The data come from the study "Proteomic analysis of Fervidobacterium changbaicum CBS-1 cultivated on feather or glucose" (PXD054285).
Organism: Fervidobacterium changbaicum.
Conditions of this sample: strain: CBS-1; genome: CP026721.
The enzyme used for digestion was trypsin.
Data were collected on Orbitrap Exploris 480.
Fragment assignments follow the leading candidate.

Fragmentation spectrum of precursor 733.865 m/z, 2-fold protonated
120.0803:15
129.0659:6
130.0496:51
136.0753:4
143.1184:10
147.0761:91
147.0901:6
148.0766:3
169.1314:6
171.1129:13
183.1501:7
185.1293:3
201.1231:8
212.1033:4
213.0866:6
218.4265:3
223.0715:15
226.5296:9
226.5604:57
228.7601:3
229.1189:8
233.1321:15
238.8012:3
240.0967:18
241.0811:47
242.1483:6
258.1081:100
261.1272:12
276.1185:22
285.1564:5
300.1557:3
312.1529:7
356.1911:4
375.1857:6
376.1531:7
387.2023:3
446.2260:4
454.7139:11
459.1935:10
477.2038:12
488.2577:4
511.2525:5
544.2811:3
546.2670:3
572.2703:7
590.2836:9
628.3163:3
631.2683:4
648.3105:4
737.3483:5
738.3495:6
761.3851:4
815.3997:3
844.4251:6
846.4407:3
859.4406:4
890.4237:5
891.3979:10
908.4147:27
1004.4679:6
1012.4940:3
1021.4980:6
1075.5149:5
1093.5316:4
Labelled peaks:
| m/z | ion |
|---|---|
| 147.0761 | y1 |
| 276.1185 | y2 |
| 375.1857 | y3 |
| 446.2260 | y4 |
| 261.1272 | b2 |
| 376.1531 | b3 |
| 477.2038 | b4 |
| 590.2836 | b5 |
| 737.3483 | b6 |
| 908.4147 | b8 |
| 1021.4980 | b9 |
| 129.0659 | y1-H2O |
| 130.0496 | y1-NH3 |
| 258.1081 | y2-H2O |
| 859.4406 | y8-H2O |
| 312.1529 | b3-CH4SO |
| 459.1935 | b4-H2O |
| 572.2703 | b5-H2O |
| 891.3979 | b8-NH3 |
| 1004.4679 | b9-NH3 |
| 1075.5149 | b10-NH3 |
| 233.1321 | a2 |
| 143.1184 | GL-CO internal |
| 171.1129 | GL internal |
| 185.1293 | LA internal |
| 201.1231 | ID-CO internal |
| 229.1189 | ID internal |
| 242.1483 | GLA internal |
| 285.1564 | NGL internal |
| 300.1557 | AVE internal |
| 356.1911 | NGLA internal |
| 120.0803 | imm(F) |
Peptide matches: {"M(+15.99)IDTLFNGLAVEQ": "99%"}
Modifications: oxidation on M1; Elemental formula: C64H103N15O22S; Share of listed intensity explained: 65%; Backbone bonds with an ion: 10 of 12; Taxon: Fervidobacterium changbaicum; Measured neutral mass: 1465.715 Da; Residues the ladder does not order: M1-I2, N7-G8